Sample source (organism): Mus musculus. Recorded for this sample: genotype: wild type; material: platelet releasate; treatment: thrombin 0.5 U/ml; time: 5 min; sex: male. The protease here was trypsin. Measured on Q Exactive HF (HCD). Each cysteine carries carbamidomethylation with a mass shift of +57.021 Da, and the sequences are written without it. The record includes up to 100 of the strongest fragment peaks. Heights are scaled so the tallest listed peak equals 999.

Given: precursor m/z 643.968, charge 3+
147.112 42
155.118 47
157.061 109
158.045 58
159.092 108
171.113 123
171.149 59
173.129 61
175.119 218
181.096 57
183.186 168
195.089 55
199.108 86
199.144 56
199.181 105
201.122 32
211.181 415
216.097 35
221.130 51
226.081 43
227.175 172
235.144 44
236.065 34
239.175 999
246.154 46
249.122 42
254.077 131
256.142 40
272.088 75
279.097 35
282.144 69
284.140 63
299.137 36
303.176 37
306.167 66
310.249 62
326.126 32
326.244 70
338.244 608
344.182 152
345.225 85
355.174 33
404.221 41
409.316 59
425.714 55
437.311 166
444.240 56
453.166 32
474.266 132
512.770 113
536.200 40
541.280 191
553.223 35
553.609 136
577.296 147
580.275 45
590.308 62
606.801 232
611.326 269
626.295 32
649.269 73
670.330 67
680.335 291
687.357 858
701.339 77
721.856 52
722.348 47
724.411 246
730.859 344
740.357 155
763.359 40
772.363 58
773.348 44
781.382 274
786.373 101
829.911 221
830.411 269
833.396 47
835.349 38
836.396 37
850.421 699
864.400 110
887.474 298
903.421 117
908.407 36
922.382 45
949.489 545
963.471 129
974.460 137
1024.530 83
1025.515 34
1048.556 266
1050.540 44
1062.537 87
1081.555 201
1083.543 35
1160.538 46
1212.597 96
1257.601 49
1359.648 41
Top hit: (+27.99)-ENPTTFMGHYLHEVAR 80%
Observed mass: 1928.882 Da
Assignments: {"158.045": "b(1)", "175.119": "y(1)", "246.154": "y(2)", "254.077": "b(2)-H2O", "272.088": "b(2)", "306.167": "y(5)²⁺", "326.126": "internal MGH", "345.225": "y(3)", "444.240": "y(7)²⁺", "453.166": "b(4)-NH3", "474.266": "y(4)", "512.770": "y(8)²⁺", "541.280": "y(9)²⁺", "553.223": "b(5)-H2O", "553.609": "y(14)³⁺", "606.801": "y(10)²⁺", "611.326": "y(5)", "680.335": "y(11)²⁺", "721.856": "y(12)-H2O²⁺", "722.348": "y(12)-NH3²⁺", "724.411": "y(6)", "730.859": "y(12)²⁺", "781.382": "y(13)²⁺", "829.911": "y(14)²⁺", "830.411": "y(14)²⁺ 13C", "887.474": "y(7)", "1024.530": "y(8)", "1081.555": "y(9)", "1212.597": "y(10)"}